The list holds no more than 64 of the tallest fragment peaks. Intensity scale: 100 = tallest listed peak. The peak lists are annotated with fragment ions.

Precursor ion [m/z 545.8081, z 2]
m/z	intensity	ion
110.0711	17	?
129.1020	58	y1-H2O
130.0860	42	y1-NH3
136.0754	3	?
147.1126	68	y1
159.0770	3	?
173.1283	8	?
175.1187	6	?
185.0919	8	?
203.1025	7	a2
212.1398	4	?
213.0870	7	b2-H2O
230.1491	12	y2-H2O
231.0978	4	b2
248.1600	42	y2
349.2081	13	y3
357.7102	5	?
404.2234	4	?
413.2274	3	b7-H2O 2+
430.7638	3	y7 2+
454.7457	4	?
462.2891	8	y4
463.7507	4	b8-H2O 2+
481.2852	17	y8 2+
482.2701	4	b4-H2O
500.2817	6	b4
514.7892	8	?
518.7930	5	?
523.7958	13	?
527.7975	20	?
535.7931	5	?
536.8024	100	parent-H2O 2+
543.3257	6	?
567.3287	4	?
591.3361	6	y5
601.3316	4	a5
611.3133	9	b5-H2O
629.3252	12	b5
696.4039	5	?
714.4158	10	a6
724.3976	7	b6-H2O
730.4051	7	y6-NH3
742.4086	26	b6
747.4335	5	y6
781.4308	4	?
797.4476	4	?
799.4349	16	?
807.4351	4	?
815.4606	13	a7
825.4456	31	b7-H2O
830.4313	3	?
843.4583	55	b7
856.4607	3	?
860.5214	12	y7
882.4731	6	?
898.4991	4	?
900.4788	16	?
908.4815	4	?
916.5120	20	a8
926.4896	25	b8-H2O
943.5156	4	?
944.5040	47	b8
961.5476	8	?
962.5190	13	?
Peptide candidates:
1. ETIRELTTK - 0.99
PTMs: none | Elemental formula: C46H83N13O17 | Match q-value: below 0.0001 | Species: Mus musculus | Observed mass: 1089.602 Da | Order taken from the database: none

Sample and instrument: Species listed for the study: Homo sapiens and Mus musculus. Sample details: strain: C57BL/6; material: cerebellum; genotype: wild type; extract: whole tissue lysate (8 M urea); method: Orbitrap Exploris 480. The digesting enzyme was trypsin. Method used for fragmentation: HCD.